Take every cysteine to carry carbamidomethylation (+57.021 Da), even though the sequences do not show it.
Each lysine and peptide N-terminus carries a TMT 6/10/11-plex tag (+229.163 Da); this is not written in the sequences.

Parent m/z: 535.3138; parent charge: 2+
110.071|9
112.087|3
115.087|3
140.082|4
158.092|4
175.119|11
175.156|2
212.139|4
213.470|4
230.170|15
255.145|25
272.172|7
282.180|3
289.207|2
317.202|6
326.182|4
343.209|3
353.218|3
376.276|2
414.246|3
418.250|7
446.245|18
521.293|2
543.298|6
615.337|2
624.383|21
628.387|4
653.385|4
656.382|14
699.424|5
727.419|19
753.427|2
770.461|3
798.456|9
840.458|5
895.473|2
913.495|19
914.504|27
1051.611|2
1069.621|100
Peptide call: SEPLAAPR
Confidence: 99%
Close rivals: none
Precursor error: -0.0 ppm; Matched intensity: 77%; Backbone bonds with an ion: 7 of 7; From protein: Ubiquitin-like modifier-activating enzyme 1 (UBA1, P22314); Protein positions: 937-944; Precursor neutral mass: 1068.613 Da; Termini: one end was not made by the enzyme; Order not shown by the fragments: none
Assigned peaks:
prec 1069.621
y2-NH3 255.145
y6 624.383
b5 727.419
b2 446.245
whole tag 230.170
b4 656.382
y1 175.119
b6 798.456
y2 272.172
a2 418.250
b1 317.202
b3 543.298
a5 699.424
y3-NH3 326.182
a4 628.387
y1-NH3 158.092
int PLA 282.180
imm R-NH3 112.087
int PLAA 353.218
a6 770.461
y4 414.246
y3 343.209
a1 289.207
y7 753.427

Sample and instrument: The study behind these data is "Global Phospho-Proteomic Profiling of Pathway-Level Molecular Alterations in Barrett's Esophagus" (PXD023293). The biological source of the sample is Homo sapiens. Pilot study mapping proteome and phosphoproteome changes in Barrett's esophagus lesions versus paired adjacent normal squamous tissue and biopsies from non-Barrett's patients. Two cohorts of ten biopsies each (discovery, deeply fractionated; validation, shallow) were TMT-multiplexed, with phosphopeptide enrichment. The sample: material: esophageal biopsy; multiplexed: Barrett's esophagus, paired adjacent normal and non-Barrett's control biopsies. Protease for the digest: trypsin. Instrument of acquisition: Q Exactive HF-X. Fragment peaks have been charge-reduced to 1+ wherever their charge could be determined.